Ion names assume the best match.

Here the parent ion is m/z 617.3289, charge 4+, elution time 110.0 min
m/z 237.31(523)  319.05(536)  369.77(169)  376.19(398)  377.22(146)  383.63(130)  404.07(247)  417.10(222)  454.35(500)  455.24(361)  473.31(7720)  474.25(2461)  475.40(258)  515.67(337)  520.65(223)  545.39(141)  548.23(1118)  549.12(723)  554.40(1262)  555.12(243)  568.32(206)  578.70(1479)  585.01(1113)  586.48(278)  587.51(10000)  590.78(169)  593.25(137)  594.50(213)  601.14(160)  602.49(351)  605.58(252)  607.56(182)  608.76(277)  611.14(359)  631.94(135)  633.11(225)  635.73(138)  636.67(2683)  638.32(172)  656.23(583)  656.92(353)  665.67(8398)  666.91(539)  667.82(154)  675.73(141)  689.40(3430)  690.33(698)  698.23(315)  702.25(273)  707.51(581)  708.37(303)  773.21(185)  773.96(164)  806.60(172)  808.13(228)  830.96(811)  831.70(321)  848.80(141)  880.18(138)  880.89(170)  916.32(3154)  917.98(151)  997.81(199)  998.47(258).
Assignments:
376.19	y1
473.31	y2
237.31	y2^2
707.51	y4
830.96	b13^2
554.40	b13^3
587.51	b14^3
916.32	b15^2
665.67	b16^3
698.23	b3-H2O
578.70	y15-H2O^3 or y15-NH3^3
689.40	b10^2 or y4-H2O
377.22	y1 13C
474.25	y2 13C
708.37	y4 13C
Peptide call: (tmt)-RY(ph)SDHAGPAIPSVVAYPK(tmt)
Estimated confidence: 85%
Next best: (tmt)-RYS(ph)DHAGPAIPSVVAYPK(tmt) 10%
Same sequence; the site is what is uncertain.
PTMs: a TMT 6/10/11-plex tag on the N-terminus, phosphorylation on Y2 and a TMT 6/10/11-plex tag on K18; Elemental formula: C104[13C]8H175N26[15N]2O32P; Explained intensity: 71%; Protein: MAP/microtubule affinity-regulating kinase 3 (Mark3, Q03141); Precursor neutral mass: 2465.286 Da; Order not fixed by the main ion series: R1-V13

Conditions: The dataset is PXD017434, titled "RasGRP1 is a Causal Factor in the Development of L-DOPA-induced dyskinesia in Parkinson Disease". The sample derives from Mus musculus. Conditions of this sample: material: striatum; treatment: L-DOPA; extract: phosphopeptide enrichment (Fe-NTA). The proteins underwent trypsin digestion. Precursors were fragmented using CID; instrument: Orbitrap Fusion. Fragment masses are of low resolution, good to about 0.5 m/z.